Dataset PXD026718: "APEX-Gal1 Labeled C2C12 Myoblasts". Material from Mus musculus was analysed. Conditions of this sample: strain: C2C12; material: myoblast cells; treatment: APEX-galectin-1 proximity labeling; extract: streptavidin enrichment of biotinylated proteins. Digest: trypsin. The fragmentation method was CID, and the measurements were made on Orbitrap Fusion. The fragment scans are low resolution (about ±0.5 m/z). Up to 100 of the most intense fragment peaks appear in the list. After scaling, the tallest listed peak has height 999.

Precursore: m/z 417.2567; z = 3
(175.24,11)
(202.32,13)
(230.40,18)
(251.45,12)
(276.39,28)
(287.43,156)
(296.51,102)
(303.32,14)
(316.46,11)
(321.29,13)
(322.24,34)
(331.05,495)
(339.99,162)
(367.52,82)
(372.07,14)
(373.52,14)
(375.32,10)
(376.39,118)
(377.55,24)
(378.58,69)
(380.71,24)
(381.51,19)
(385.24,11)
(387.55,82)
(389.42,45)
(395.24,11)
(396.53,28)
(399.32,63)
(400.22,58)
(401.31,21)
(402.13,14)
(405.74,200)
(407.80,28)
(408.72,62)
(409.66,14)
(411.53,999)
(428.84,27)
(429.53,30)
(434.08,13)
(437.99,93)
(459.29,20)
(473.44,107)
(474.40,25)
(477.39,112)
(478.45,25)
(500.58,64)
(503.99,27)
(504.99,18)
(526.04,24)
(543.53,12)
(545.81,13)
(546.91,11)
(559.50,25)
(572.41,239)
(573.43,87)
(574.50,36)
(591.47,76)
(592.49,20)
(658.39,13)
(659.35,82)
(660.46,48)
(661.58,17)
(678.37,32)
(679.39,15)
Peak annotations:
296.51 → y3++
339.99 → y4++
376.39 → y1
377.55 → y1 13C
387.55 → b5++
389.42 → y5++
411.53 → p-H2O+++
437.99 → b6++
473.44 → b2
474.40 → b2 13C
477.39 → y2
478.45 → y2 13C
572.41 → b3
591.47 → y3
592.49 → y3 13C
659.35 → b4
678.37 → y4
679.39 → y4 13C
First choice: DK[TMT6plex]VSNTK[TMT6plex]
Certainty: likely, 80%
Other contenders: something unlisted [long shot, 20%]
Precursor neutral mass: 1248.748 Da